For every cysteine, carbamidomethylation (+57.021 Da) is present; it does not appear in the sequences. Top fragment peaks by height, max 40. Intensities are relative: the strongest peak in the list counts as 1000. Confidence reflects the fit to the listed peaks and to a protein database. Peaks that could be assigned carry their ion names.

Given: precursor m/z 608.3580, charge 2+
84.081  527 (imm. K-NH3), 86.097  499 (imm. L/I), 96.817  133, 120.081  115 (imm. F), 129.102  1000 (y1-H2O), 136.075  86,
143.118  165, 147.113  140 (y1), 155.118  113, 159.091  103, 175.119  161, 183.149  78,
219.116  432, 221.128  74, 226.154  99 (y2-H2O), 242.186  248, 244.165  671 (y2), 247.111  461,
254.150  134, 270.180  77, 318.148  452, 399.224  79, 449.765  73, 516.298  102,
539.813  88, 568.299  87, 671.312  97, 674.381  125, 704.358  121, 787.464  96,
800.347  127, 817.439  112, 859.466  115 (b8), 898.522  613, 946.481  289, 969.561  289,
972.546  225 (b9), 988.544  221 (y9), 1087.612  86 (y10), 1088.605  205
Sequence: KVGAFENLLPK [firm]
PTMs: none
Monoisotopic mass: 1214.7023 Da
Mass error: -0.7 ppm
Backbone bonds with an ion: 5 of 10
Order not shown by the fragments: G3-L8

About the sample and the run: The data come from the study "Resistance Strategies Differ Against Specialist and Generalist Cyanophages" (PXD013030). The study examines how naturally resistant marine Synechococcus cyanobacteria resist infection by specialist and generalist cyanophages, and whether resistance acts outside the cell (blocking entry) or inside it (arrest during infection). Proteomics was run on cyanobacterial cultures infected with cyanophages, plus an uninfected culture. Recorded for this sample: organism: Synechococcus; treatment: uninfected. The enzyme used for digestion was trypsin. The spectra come from Q Exactive, and fragmentation was by HCD.